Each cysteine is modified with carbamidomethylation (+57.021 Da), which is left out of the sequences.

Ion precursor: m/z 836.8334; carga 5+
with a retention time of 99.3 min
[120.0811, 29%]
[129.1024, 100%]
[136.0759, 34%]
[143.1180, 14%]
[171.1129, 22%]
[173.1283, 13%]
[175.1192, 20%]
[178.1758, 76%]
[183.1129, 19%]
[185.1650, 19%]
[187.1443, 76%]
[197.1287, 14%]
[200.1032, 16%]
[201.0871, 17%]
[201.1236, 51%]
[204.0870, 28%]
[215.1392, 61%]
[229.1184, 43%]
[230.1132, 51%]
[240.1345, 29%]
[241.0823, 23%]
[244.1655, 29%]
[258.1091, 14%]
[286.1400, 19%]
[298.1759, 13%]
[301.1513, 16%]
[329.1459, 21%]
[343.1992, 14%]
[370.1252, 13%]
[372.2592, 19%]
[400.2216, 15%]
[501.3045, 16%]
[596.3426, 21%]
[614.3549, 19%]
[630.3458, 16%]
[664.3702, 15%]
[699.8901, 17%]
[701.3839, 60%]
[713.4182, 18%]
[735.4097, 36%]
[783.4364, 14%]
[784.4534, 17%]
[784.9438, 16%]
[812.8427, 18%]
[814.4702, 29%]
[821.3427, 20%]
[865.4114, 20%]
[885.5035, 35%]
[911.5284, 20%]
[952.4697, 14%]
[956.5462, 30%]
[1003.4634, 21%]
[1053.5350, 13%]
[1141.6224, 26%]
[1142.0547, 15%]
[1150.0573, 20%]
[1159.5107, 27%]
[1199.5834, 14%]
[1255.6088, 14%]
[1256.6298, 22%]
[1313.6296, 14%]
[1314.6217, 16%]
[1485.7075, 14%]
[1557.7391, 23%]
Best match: TLVNSVVAQEAVTQIVEVGTM[Oxidation]VTHVGDEN[Deamidated]GQAAIAEEKPK selected as M+1
Estimated confidence: fairly high
Close rivals: none
Molecular formula: C178H296N48O65S; Calculated monoisotopic mass: 4178.1053 Da; Cleavages seen: 17 of 39; Observed mass: 4179.131 Da (M+1 peak); Order not shown by the fragments: T1-L2, V3-V6, Q9-I15, V16-E17, G19-V25, G26-N29, G30-Q31, P39-K40
Fragment annotation: y2 (244.17) | y3 (372.26) | y4 (501.30) | y5 (630.35) | y6 (701.38) | y7 (814.47) | y8 (885.50) | y9 (956.55) | y11 (1141.62) | y15 (1557.74) | y22^2 (1150.06) | y23^2 (1199.58) | y25^2 (1313.63) | b2 (215.14) | b6 (614.35) | b7 (713.42) | b8 (784.45) | y1-18 (129.10) | b2-18 (197.13) | b6-18 (596.34) | a2 (187.14) | internal-EVG (286.14) | internal-VNS (301.15) | internal-AQE (329.15) | internal-TQI (343.20) | internal-VNSV (400.22)

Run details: Peptides were produced with trypsin as the protease. For these measurements the instrument was Orbitrap Fusion Lumos and fragmentation was done by HCD.